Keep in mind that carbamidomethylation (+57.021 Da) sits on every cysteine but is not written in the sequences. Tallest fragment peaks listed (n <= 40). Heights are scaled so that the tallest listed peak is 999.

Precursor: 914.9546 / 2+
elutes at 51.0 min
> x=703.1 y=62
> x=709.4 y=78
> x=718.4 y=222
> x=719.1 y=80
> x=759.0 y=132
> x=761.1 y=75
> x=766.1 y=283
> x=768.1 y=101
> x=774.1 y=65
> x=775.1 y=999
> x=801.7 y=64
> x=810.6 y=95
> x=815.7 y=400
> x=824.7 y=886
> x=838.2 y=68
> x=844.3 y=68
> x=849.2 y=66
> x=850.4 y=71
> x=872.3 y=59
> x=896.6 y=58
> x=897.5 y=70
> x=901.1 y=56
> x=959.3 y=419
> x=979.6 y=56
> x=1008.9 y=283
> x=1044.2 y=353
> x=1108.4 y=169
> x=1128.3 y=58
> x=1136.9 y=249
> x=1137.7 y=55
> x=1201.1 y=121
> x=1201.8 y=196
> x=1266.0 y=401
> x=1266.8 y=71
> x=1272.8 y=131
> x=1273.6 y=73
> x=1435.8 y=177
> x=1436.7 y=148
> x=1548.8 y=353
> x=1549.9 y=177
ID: TYETLIEGEHVYLVY
Confidence: 90%
Modifications: none
Share of listed intensity explained: 46%
Bonds covered: 4 of 14
From protein: Assimilatory nitrite reductase [NAD(P)H] small subunit (nasE, P42436)
Residues: 92-106
Labelled peaks:
718.4	y12 2+ or b12 2+
766.1	b13-H2O 2+
774.1	y13-H2O 2+
775.1	b13 2+
824.7	b14 2+
850.4	b7
979.6	y8
1272.8	b11
1273.6	b11 M+1
1435.8	y12 or b12
1548.8	b13
1549.9	b13 M+1

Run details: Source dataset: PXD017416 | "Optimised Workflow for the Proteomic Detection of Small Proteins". The sample derives from Bacillus subtilis subsp. subtilis str. 168. Conditions of this sample: strain: 168 trp+; material: cells (intracellular proteins); extract: Lys-C digest; method: LTQ Orbitrap Elite, CID. Tandem mass spectra were obtained by CID. Fragment masses are of low resolution, good to about 0.5 m/z.